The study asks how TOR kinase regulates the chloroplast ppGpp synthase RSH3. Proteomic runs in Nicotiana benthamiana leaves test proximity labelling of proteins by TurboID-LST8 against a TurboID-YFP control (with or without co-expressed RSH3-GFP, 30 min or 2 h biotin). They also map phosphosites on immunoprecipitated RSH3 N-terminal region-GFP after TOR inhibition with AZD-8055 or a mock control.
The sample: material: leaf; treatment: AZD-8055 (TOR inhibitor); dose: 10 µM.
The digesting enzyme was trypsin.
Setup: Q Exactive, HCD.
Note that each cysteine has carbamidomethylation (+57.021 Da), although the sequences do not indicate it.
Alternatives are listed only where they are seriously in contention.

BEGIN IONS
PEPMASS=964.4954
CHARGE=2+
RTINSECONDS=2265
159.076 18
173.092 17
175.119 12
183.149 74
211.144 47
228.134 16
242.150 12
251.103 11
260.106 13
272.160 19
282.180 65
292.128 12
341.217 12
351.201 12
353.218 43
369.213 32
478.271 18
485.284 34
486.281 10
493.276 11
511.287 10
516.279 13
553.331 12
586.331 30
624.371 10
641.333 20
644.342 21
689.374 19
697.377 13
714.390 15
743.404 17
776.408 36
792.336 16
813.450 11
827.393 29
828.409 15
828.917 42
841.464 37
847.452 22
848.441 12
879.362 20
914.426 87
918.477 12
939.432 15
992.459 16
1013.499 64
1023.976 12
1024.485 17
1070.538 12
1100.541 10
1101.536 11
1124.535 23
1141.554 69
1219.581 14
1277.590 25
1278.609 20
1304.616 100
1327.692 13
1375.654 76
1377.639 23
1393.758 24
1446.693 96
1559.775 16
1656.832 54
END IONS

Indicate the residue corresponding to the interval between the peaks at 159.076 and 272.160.
For a gap of 113.084, the match is leucine or isoleucine (L/I), with residue mass 113.084.

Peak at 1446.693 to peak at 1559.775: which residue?
The match is leucine or isoleucine (L/I): gap 113.082, residue mass 113.084.

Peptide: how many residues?
Its length is 18 residues.

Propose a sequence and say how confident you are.
SALPIAAYQVSGEYSMIK
ID confidence: 99%
Next best: n/a

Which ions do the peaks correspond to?
- 1304.616: y11
- 1446.693: y13
- 914.426: y8
- 1375.654: y12
- 183.149: int LP-CO
- 1141.554: y10
- 282.180: int ALP
- 1013.499: y9
- 1656.832: y15
- 211.144: int LP
- 353.218: int PIAA
- 828.917: y15^2+
- 369.213: b4
- 827.393: y7
- 1124.535: y10-NH3
- 644.342: int PIAAYQ
- 641.333: y5
- 272.160: b3
- 478.271: y4
- 159.076: b2
- 1559.775: y14
- 228.134: int QV
- 516.279: int PIAAY
- 341.217: a4
- 351.201: b4-H2O
- 292.128: int YQ
- 553.331: b6
- 251.103: int YS
- 624.371: b7

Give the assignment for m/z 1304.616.
The peak at m/z 1304.616 is y11: the last 11 residues (YQVSGEYSMIK), charge 1+.

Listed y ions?
y4, y5, y7, y8, y9, y10, y11, y12, y13, y14 and y15.

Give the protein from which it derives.
Delta-aminolevulinic acid dehydratase (LOC104235927, A0A1U7X7J1, Nicotiana sylvestris), residues 367 to 384; the same sequence is also encoded elsewhere (other genes: 2).

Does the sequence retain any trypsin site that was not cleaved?
Missed sites: 0.